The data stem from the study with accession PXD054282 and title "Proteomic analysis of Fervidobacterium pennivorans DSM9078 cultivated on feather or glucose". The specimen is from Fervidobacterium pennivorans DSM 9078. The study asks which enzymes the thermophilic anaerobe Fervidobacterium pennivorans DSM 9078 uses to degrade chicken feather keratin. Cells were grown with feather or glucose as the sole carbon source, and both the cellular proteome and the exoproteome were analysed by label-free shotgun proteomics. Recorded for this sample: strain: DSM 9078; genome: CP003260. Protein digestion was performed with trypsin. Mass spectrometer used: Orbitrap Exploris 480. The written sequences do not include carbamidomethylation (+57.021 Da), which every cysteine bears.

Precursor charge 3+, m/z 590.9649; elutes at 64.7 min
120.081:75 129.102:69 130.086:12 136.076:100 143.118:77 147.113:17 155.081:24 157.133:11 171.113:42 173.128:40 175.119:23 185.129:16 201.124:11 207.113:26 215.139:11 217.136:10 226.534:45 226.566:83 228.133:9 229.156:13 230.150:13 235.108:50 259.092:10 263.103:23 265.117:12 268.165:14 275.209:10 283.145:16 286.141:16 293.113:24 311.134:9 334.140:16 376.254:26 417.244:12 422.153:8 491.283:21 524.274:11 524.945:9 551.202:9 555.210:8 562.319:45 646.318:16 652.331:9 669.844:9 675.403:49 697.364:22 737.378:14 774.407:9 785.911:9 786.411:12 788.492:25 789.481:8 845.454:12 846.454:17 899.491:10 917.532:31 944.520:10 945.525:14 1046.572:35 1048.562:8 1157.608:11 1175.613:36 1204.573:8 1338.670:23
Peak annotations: [(120.081, "imm. F"), (129.102, "y1-H2O"), (130.086, "y1-NH3"), (136.076, "imm. Y"), (143.118, "a2"), (147.113, "y1"), (157.133, "int. LA-CO"), (171.113, "b2"), (185.129, "int. LA"), (230.150, "int. TK"), (235.108, "int. DF-CO"), (259.092, "int. EE"), (263.103, "int. DF"), (265.117, "int. YE-CO"), (275.209, "y2"), (286.141, "b3"), (293.113, "int. YE"), (334.140, "int. ADF"), (376.254, "y3"), (422.153, "int. YEE"), (491.283, "y4"), (551.202, "int. YEEE"), (555.210, "int. DFYE"), (562.319, "y5"), (669.844, "y11^2+"), (675.403, "y6"), (788.492, "y7"), (917.532, "y8"), (1046.572, "y9"), (1157.608, "y10-H2O"), (1175.613, "y10"), (1338.670, "y11")]
Candidate sequences:
  VADFYEEEILADTKK (confidence 0.99)
Modifications: none | Precursor error: +0.3 ppm | Share of listed intensity explained: 63% | Bonds covered: 13 of 14 | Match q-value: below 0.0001 | Protein's organism: Fervidobacterium pennivorans | Neutral mass: 1769.873 Da | Order taken from the database: V1-A2